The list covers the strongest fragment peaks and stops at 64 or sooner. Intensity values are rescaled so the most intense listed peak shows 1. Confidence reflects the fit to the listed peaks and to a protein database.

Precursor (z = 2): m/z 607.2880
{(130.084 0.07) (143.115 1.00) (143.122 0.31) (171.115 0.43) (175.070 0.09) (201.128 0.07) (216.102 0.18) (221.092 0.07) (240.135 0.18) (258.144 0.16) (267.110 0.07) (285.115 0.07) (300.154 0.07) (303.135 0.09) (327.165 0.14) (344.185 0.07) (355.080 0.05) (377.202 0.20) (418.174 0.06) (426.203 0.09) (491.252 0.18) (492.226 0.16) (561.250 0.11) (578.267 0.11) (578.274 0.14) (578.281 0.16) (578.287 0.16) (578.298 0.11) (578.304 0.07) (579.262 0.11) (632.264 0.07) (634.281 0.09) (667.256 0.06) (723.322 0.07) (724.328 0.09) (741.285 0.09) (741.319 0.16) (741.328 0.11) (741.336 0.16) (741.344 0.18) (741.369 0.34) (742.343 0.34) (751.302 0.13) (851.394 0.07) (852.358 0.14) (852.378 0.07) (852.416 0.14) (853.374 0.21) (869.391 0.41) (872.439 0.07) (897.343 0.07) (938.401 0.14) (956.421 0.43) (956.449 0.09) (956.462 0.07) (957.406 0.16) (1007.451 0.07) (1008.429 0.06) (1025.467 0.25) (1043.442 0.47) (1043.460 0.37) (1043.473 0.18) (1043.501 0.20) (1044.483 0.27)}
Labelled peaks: 377.202 = y3 | 491.252 = y4 | 578.281 = y5 | 741.344 = y6 | 869.391 = y7 | 956.421 = y8 | 1043.460 = y9 | 171.115 = b2 | 258.144 = b3 | 723.322 = b7 | 130.084 = y1-17 | 561.250 = y5-17 | 724.328 = y6-17 | 851.394 = y7-18 | 852.378 = y7-17 | 426.203 = y7-18^2+ | 1025.467 = y9-18 | 240.135 = b3-18 | 327.165 = b4-18 | 143.115 = a2 | 175.070 = int(SS)
Proposed peptide: GLSSQYSNTEK
Confidence: 50%
Lower-ranked matches: GISSQYSNTEK (prob. 50%)

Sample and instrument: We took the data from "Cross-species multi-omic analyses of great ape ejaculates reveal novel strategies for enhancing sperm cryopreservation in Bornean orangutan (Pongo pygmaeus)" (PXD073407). Organisms in this study: Pan troglodytes and Pongo pygmaeus. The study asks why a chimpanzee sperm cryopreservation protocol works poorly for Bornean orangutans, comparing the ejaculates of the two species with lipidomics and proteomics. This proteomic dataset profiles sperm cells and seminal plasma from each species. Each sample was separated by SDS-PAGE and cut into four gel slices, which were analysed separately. Ejaculates were centrifuged to separate seminal plasma from PBS-washed sperm. Proteins were run on 10% SDS-PAGE and each lane cut into 4 slices, then reduced, alkylated and digested with Lys-C/trypsin. Peptides were desalted and analysed by LC-MS/MS on an Orbitrap Fusion and searched against human SwissProt with Mascot. The sample: material: seminal plasma. The digest was prepared with trypsin. Acquisition was done on Orbitrap Fusion.